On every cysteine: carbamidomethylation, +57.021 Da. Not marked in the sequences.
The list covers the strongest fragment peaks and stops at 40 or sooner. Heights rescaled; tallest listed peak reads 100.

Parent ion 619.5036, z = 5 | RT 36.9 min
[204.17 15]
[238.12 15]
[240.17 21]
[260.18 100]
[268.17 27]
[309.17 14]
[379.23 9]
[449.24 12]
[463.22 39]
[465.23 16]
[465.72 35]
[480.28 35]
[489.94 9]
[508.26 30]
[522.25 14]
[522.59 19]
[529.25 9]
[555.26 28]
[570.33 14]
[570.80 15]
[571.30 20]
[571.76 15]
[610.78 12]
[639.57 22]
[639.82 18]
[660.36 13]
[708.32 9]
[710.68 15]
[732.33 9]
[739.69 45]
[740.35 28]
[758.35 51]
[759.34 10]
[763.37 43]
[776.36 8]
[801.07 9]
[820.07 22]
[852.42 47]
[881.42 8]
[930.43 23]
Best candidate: AK[+4.0251]S[+79.9663]PAPGLASGDR[+6.0201]PPSVSSVHSEGDCNR[+6.0201]R[+6.0201]
Probability: 75%
Fragment ions:
m/z 309.17: y4++
m/z 571.76: y9++
m/z 708.32: y12++
m/z 710.68: y19+++
m/z 739.69: y20+++
m/z 763.37: y21+++
m/z 801.07: y22+++
m/z 820.07: y23+++
m/z 852.42: y24+++
m/z 204.17: b2
m/z 268.17: PGL internal

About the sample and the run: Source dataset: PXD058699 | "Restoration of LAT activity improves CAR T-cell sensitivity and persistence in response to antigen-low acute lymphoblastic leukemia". The sample comes from Homo sapiens. The enzyme used for digestion was trypsin. The spectra come from Q Exactive HF-X, and fragmentation was by HCD.